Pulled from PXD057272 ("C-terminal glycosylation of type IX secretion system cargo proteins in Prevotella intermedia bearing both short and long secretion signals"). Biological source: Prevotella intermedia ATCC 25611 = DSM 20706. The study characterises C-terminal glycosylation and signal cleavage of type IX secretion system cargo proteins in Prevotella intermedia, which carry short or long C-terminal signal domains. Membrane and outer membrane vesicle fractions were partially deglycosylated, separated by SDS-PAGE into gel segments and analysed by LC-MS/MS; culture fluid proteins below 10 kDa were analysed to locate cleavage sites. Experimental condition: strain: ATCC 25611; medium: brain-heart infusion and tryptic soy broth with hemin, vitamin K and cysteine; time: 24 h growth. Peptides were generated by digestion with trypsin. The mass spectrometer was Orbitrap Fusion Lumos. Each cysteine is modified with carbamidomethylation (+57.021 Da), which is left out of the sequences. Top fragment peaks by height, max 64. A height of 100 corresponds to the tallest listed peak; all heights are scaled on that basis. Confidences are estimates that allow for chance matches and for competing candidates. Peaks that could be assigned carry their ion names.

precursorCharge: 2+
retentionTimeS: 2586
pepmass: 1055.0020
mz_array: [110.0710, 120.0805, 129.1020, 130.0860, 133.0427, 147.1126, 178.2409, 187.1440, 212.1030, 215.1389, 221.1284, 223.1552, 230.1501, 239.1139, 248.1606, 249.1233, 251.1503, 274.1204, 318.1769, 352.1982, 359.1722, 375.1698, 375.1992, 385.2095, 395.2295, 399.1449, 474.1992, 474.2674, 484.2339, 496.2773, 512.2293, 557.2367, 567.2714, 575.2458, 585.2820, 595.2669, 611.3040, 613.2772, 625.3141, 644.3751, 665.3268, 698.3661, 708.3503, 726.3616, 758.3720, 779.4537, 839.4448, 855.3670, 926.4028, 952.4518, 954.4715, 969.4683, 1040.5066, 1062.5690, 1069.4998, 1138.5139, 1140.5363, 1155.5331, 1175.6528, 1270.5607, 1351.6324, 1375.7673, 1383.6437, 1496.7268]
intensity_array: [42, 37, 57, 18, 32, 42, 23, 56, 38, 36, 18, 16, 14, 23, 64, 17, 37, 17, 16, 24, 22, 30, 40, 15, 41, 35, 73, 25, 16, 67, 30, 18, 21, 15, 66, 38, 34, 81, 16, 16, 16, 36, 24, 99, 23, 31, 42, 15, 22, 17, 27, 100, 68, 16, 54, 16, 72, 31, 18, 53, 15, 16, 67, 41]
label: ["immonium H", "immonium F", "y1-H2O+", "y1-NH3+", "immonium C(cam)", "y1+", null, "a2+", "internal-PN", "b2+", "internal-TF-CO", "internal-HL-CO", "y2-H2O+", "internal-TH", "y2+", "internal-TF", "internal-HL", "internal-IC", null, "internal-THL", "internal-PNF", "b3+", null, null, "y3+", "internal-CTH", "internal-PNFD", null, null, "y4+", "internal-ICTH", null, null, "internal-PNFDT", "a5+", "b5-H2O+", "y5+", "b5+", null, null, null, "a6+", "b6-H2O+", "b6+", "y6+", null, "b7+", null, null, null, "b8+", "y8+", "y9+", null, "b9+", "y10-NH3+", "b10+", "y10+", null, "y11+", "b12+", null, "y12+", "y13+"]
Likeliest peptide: TICTHLIDDAPNFDTFTK (0.99)
Mass error: +0.5 ppm; Share of listed intensity explained: 84%; Bond coverage: 14 of 17; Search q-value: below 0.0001; Precursor neutral mass: 2107.989 Da; Residues the ladder does not order: T1-I2, T4-H5, P11-N12